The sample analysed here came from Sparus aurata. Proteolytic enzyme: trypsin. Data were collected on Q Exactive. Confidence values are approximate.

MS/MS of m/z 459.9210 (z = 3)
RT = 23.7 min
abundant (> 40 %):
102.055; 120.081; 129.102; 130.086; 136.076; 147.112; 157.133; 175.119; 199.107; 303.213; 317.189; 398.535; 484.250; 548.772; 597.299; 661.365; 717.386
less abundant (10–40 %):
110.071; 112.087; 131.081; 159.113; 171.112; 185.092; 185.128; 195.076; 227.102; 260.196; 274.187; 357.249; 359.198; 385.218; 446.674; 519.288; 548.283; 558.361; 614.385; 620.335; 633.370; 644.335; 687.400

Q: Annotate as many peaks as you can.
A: 112.087 R-NH3 immonium, 136.076 Y immonium, 175.119 y1, 303.213 y2, 359.198 y6++, 385.218 b3, 519.288 y4, 548.283 b4, 620.335 y5, 633.370 a5, 644.335 b5-NH3, 661.365 b5, 717.386 y6

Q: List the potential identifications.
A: IDRYLPTTDKR
Chance of being right: 0.99
Other possibilities: -

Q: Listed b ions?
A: b3, b4 and b5.

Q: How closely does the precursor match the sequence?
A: Calc. m/z 459.9210, error 0.0 ppm.